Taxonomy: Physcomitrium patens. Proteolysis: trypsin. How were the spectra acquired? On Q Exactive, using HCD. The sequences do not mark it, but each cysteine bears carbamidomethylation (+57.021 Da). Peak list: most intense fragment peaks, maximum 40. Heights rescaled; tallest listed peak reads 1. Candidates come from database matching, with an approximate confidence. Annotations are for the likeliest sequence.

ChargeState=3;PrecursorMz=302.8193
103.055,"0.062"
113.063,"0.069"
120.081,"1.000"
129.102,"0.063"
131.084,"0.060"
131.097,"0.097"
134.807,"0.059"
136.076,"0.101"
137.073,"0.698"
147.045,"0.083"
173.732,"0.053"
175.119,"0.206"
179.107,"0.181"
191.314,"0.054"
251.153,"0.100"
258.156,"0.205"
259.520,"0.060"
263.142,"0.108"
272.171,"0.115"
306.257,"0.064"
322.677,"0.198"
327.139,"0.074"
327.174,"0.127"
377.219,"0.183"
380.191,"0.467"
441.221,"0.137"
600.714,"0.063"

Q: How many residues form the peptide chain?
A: 7 residues in total.

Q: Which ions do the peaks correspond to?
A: y_1 175.12; y_2 272.17; y_4²⁺ 258.16; y_5²⁺ 322.68; y_6²⁺ 380.19; immonium F 120.08

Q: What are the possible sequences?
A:
#1 FDESRPR | near certain

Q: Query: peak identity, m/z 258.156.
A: For m/z 258.156, the assignment is y_4²⁺: the last 4 residues (SRPR), charge 2+.

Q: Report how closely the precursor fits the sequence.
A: Computed m/z 302.8191, giving +0.6 ppm error.

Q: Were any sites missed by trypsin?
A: It has none.